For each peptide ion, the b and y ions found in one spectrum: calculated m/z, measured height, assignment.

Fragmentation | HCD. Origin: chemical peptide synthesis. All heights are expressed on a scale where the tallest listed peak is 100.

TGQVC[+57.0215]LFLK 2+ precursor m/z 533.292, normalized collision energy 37
[
147.113   64 "y1"
159.076   65 "b2"
260.197   53 "y2"
287.135   56 "b3"
340.694   6 "y5^2"
386.203   6 "b4"
390.228   2 "y6^2"
407.265   71 "y3"
520.349   37 "y4"
546.234   1 "b5"
659.318   2 "b6"
680.380   100 "y5"
779.448   81 "y6"
907.507   12 "y7"
964.528   21 "y8"
]

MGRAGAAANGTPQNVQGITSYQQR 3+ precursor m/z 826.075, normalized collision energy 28
[
175.119   7 "y1"
303.178   5 "y2"
345.170   3 "b3"
400.695   2 "b9^2"
416.207   3 "b4"
429.206   6 "b10^2"
431.236   12 "y3"
479.730   5 "b11^2"
528.256   2 "b12^2"
540.775   4 "y9^2"
544.266   4 "b6"
592.285   4 "b13^2"
594.299   12 "y4"
615.303   13 "b7"
649.307   11 "b14^2"
681.331   29 "y5"
686.340   14 "b8"
698.841   22 "b15^2"
759.887   32 "y13^2"
762.870   2 "b16^2"
782.379   75 "y6"
791.381   9 "b17^2"
800.383   14 "b9"
810.410   2 "y14^2"
857.405   15 "b10"
895.463   21 "y7"
931.461   12 "y17^2"
952.485   87 "y8"
958.452   100 "b11"
1066.528   1 "y21^2"
1080.543   84 "y9"
1179.612   18 "y10"
1183.564   11 "b13"
1293.655   18 "y11"
1297.607   5 "b14"
1396.675   7 "b15"
1421.713   4 "y12"
1518.766   15 "y13"
]

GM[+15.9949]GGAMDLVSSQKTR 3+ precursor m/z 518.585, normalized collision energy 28
[
175.119   1 "y1"
205.064   12 "b2"
262.086   2 "b3"
276.167   2 "y2"
310.180   1 "y5^2"
353.696   5 "y6^2"
403.230   3 "y7^2"
404.262   2 "y3"
459.772   7 "y8^2"
517.285   16 "y9^2"
532.320   2 "y4"
582.806   22 "y10^2"
618.324   7 "y11^2"
619.352   5 "y5"
646.835   11 "y12^2"
675.346   100 "y13^2"
706.384   22 "y6"
805.453   9 "y7"
918.537   3 "y8"
1033.564   4 "y9"
]

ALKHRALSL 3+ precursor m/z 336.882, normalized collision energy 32
[
110.071   18 "Imm-H"
132.102   100 "y1"
185.128   25 "b2"
219.134   34 "y2"
303.695   84 "b5^2"
339.214   30 "b6^2"
348.711   9 "y6^2"
395.756   32 "b7^2"
412.759   7 "y7^2"
439.272   13 "b8^2"
559.356   9 "y5"
606.383   70 "b5"
677.421   18 "b6"
696.415   47 "y6"
790.505   7 "b7"
824.510   5 "y7"
]

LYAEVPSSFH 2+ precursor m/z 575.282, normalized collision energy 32
[
156.077   16 "y1"
277.155   27 "b2"
287.635   2 "y5^2"
303.145   11 "y2"
348.192   10 "b3"
390.177   6 "y3"
437.209   3 "y8^2"
477.234   9 "b4"
574.262   100 "y5"
673.330   20 "y6"
802.373   10 "y7"
873.410   45 "y8"
1036.473   7 "y9"
]

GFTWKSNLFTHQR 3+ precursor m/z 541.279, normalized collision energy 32
[
175.119   11 "y1"
205.097   23 "b2"
220.622   11 "y3^2"
271.146   10 "y4^2"
303.178   15 "y2"
306.145   12 "b3"
344.680   7 "y5^2"
440.236   31 "y3"
501.759   15 "y8^2"
541.284   100 "y4"
565.807   56 "y9^2"
658.847   25 "y10^2"
688.353   49 "y5"
709.370   40 "y11^2"
801.437   10 "y6"
821.394   13 "b7"
915.480   11 "y7"
934.478   13 "b8"
1002.512   39 "y8"
1130.607   12 "y9"
]

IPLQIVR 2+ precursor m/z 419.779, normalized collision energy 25
[
175.119   1 "y1"
211.144   8 "b2"
274.187   1 "y2"
363.237   100 "y6^2"
387.271   5 "y3"
515.330   15 "y4"
628.414   19 "y5"
725.467   23 "y6"
]

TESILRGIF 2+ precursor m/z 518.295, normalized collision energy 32
[
166.086   12 "y1"
231.098   29 "b2"
318.130   6 "b3"
492.293   7 "y4"
605.377   23 "y5"
700.399   2 "b6"
718.461   13 "y6"
757.420   7 "b7"
805.493   100 "y7"
870.504   6 "b8"
934.536   6 "y8"
]

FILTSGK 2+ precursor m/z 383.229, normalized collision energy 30
[
147.113   12 "y1"
204.134   22 "y2"
261.160   16 "b2"
291.166   50 "y3"
392.214   42 "y4"
505.298   100 "y5"
618.382   17 "y6"
]

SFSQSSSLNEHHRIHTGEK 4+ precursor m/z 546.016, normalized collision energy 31
[
147.113   5 "y1"
235.108   35 "b2"
322.140   4 "b3"
333.177   3 "y3"
420.738   2 "y7^2"
434.225   7 "y4"
489.267   7 "y8^2"
490.924   2 "y12^3"
519.934   4 "y13^3"
548.945   11 "y14^3"
557.797   10 "y9^2"
571.283   4 "y5"
577.956   24 "y15^3"
620.642   4 "y16^3"
622.318   5 "y10^2"
649.652   12 "y17^3"
679.340   19 "y11^2"
684.367   1 "y6"
735.882   12 "y12^2"
779.398   26 "y13^2"
822.914   32 "y14^2"
866.430   100 "y15^2"
977.528   3 "y8"
]

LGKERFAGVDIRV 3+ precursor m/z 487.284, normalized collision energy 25
[
118.086   1 "y1"
171.113   8 "b2"
292.679   3 "b5^2"
299.208   2 "b3"
301.187   2 "y5^2"
366.214   4 "b6^2"
387.271   95 "y3"
401.732   19 "b7^2"
428.250   2 "b4"
430.243   6 "b8^2"
479.777   13 "b9^2"
502.298   17 "y4"
516.801   6 "y9^2"
537.291   100 "b10^2"
581.322   29 "y10^2"
601.367   2 "y5"
645.370   20 "y11^2"
658.388   11 "y6"
673.881   81 "y12^2"
729.425   2 "y7"
859.478   1 "b8"
]

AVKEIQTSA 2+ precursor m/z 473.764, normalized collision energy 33
[
171.113   39 "b2"
177.087   100 "y2"
278.135   19 "y3"
299.208   9 "b3"
335.200   13 "b6^2"
428.250   48 "b4"
541.334   38 "b5"
669.393   36 "b6"
770.441   11 "b7"
776.415   30 "y7"
]

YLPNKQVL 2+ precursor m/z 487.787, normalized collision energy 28
[
132.102   9 "y1"
231.170   2 "y2"
277.155   27 "b2"
349.713   100 "y6^2"
359.229   2 "y3"
406.255   3 "y7^2"
487.324   10 "y4"
601.367   7 "y5"
616.345   1 "b5"
698.420   97 "y6"
744.404   7 "b6"
811.504   2 "y7"
843.472   3 "b7"
]